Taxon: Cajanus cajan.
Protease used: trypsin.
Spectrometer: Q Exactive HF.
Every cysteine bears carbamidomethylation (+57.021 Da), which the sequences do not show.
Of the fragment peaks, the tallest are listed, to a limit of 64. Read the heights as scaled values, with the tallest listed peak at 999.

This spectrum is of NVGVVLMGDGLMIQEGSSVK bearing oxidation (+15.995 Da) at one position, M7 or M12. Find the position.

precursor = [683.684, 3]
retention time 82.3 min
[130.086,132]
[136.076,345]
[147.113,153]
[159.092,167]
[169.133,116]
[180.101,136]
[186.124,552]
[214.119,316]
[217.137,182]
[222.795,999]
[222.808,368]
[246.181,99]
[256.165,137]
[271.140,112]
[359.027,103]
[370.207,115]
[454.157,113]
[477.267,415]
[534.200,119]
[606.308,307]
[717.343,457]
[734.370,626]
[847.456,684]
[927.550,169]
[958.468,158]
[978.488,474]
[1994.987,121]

So it is M7: NVGVVLM(ox)GDGLMIQEGSSVK. The ion evidence from b10 at 958.468 and y9 at 978.488 matches a modified M7 and not a modification on M12.

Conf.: 99%
Interpreted peaks: y8 = 847.456 | y7 = 734.370 | a2 = 186.124 | y9 = 978.488 | y7-NH3 = 717.343 | y5 = 477.267 | b2 = 214.119 | y6 = 606.308 | b10 = 958.468 | y1 = 147.113 | int VGV = 256.165 | y1-NH3 = 130.086 | b4 = 370.207 | b3 = 271.140 | y2 = 246.181